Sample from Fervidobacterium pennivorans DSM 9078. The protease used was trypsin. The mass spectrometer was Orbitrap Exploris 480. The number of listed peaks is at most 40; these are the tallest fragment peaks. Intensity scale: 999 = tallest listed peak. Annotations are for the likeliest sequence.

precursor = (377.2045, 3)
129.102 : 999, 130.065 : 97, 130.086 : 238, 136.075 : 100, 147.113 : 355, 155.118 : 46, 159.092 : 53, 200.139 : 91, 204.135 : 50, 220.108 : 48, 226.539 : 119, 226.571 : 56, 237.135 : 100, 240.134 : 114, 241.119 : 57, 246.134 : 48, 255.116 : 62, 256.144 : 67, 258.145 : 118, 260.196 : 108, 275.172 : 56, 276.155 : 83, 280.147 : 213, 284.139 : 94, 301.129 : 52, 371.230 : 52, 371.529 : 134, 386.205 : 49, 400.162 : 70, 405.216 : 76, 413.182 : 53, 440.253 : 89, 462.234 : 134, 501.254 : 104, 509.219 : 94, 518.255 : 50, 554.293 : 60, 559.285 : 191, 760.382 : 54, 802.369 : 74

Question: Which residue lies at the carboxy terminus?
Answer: Lysine (K)

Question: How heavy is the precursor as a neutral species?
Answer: 1128.592 Da, i.e. (m/z − 1.00728) × 3.

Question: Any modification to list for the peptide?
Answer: None.

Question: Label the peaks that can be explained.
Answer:
129.102 → y1-18
130.086 → y1-17
147.113 → y1
159.092 → imm. W
200.139 → b2
256.144 → internal PW-28
258.145 → y2-18
276.155 → y2
280.147 → y4(2+)
284.139 → internal PW
371.529 → precursor-17(3+)
413.182 → internal PWE
440.253 → b4-17
462.234 → y3
501.254 → y8(2+)
554.293 → b5-17
559.285 → y4
802.369 → y6

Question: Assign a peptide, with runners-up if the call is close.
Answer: KAKENPWEK (near certain)

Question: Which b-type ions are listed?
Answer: b2.

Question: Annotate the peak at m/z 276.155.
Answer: That peak, m/z 276.155, is y2: the last 2 residues (EK), charge 1+.

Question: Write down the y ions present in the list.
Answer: y1, y2, y3, y4, y6 and y8.

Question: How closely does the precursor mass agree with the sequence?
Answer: The expected m/z is 377.2049, making the error -1.0 ppm.